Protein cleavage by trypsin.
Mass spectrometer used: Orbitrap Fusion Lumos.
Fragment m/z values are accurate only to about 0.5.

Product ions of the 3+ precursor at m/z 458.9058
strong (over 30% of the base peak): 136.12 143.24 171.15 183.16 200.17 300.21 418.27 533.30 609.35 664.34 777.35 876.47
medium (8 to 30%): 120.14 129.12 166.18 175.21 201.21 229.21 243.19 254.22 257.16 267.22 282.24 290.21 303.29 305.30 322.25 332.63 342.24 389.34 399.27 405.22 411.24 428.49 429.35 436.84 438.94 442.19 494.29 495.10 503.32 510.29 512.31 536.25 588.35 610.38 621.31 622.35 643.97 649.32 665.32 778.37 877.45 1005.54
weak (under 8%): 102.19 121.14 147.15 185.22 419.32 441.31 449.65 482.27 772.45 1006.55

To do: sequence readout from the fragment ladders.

The precursor is at m/z 458.9058, its charge is 3+, and its neutral mass is 1373.696 Da.

The y series goes from the C-terminus, and its starting value is water plus a proton (19.018):
y1 147.15: +128.13 = K/Q
y2 303.29: +156.14 = R
y3 418.27: +114.98 = D
y4 533.30: +115.03 = D
y5 664.34: +131.04 = M
y6 777.35: +113.01 = L/I
y7 876.47: +99.12 = V
y8 1005.54: +129.07 = E
From the last y ion up to MH+: 369.16 = unidentified residues

From the N-terminus, the b series, with one proton (1.007) as its origin:
b2 200.17: +199.16 = perhaps A + K/Q (order unknown)
b3 257.16: +56.99 = G

Across the two ladders, b 257.16 to the complement of y 1005.54: 113.01 = L/I

So far the sequence reads (199.16 Da)GLEVLMDDR(K/Q), with masses in place of the unread parts. L is written for L/I.

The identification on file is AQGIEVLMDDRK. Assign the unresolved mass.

AQ accounts for the 199.16 gap (calc. 199.096).
Its calculated mass is 1373.697 Da, and the precursor gives 1373.696.

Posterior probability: 0.99
Ion assignments: 129.12 (y1-H2O or b3++) | 147.15 (y1) | 200.17 (b2) | 229.21 (a3) | 257.16 (b3) | 267.22 (y4++) | 303.29 (y2) | 342.24 (a4) | 389.34 (y6++) | 418.27 (y3) | 419.32 (y3 iso1) | 438.94 (y7++) | 482.27 (b5-NH3) | 494.29 (y8-H2O++) | 503.32 (y8++) | 533.30 (y4) | 588.35 (y10++) | 664.34 (y5) | 665.32 (y5 iso1) | 777.35 (y6) | 778.37 (y6 iso1) | 876.47 (y7) | 877.45 (y7 iso1) | 1005.54 (y8) | 1006.55 (y8 iso1)